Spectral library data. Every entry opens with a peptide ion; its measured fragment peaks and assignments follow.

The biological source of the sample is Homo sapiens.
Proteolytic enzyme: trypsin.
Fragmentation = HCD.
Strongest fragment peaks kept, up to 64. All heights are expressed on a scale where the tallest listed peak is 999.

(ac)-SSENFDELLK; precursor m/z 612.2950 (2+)
120.081;69 = immonium F
129.103;182 = y1-H2O
130.050;44 = b1
130.087;300 = y1-NH3
136.076;47
139.050;43
147.113;568 = y1
154.050;45
169.061;57
171.077;76
181.061;141
189.087;213 = a2
189.124;77
197.056;40
199.072;439 = b2-H2O
217.082;378 = b2
226.083;48
242.187;47 = y2-H2O
260.198;317 = y2
268.093;57
282.109;135
300.121;42
301.187;55
310.104;327
310.177;292
326.098;74
328.114;173 = b3-H2O
331.126;115 = internal SEN
343.072;229
346.125;58 = b3
358.162;81 = internal DEL
373.282;190 = y3
423.262;265
424.147;117
426.019;56
442.159;54 = b4-H2O
443.148;42
460.167;57 = b4
473.240;40
484.315;52 = y4-H2O
502.325;222 = y4
505.231;41 = internal FDEL
506.134;167
564.769;45
570.331;119
585.282;66
585.776;131
594.282;59
594.784;97
602.282;81
607.237;132 = b5
617.352;581 = y5
628.120;85
634.103;90
655.218;73
715.364;120
741.208;41
764.420;538 = y6
768.430;115
861.437;188 = y7-NH3
878.464;999 = y7
989.497;57 = y8-H2O
990.491;100
1007.505;91 = y8
Confidence: high, 99%